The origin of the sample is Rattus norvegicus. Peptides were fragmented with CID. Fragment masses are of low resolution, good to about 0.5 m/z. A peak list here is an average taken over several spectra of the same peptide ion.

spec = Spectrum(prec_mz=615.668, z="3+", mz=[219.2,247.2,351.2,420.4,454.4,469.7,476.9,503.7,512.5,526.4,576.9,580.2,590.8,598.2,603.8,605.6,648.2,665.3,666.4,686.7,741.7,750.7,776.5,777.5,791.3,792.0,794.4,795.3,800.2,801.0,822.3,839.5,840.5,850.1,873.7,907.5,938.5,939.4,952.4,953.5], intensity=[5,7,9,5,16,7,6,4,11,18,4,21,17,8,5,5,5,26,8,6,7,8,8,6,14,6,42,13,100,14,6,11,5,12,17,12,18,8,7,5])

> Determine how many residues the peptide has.
It has 16 residues.

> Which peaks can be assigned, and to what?
a2 = 219.2; b2 = 247.2; y3 = 351.2; b7++ = 420.4; y8++ = 454.4; b8++ = 469.7; y9++ = 503.7; b9++ = 526.4; b10++ = 590.8; y6 = 665.3; y6 isotope = 666.4; b14++ = 776.5; y7 = 794.4; y7 isotope = 795.3; y14++ = 800.2; b7 = 839.5; b7 isotope = 840.5; b15++ = 850.1; y15++ = 873.7; y8 = 907.5; b8 = 938.5; b8 isotope = 939.4

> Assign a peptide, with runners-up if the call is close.
VFVQHIDVLENSLGFK [99%]

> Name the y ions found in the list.
y3, y6, y7, y8, y9, y14 and y15.